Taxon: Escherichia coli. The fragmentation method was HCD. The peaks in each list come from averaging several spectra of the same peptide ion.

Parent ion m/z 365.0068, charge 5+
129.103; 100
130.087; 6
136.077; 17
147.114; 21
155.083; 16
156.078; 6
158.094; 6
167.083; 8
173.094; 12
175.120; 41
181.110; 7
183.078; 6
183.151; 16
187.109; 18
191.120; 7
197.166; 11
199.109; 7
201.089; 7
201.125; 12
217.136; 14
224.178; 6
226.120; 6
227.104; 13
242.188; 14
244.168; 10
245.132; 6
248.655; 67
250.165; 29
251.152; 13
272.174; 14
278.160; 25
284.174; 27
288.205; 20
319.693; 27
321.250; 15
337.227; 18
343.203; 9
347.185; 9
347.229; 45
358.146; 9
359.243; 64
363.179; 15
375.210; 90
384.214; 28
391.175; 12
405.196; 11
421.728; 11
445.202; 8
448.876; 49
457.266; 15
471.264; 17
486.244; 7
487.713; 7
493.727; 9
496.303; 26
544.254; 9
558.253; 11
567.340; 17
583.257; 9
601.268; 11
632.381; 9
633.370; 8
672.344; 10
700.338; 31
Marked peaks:
| m/z | ion |
|---|---|
| 175.12 | y1 |
| 288.21 | y2 |
| 359.24 | y3 |
| 496.30 | y4 |
| 248.66 | y4²⁺ |
| 567.34 | y5 |
| 284.17 | y5²⁺ |
| 319.69 | y6²⁺ |
| 384.21 | y7²⁺ |
| 242.19 | b2 |
| 421.73 | b7²⁺ |
| 471.26 | b8²⁺ |
| 158.09 | y1-NH3 |
| 375.21 | y7-H2O²⁺ |
| 224.18 | b2-H2O |
| 343.20 | KDV internal |
| 358.15 | PEM internal |
| 486.24 | PEMK internal |
| 601.27 | PEMKD internal |
| 700.34 | PEMKDV internal |
Sequence: KLPEMKDVIEAAHALR 99%
Molecular formula: C80H137N23O23S; Monoisotopic mass: 1819.9978 Da; Share of listed intensity explained: 44%; Protein match: 1-phosphofructokinase (fruK, P0AEW9); Residues the ladder does not order: K1-L2, P3-D7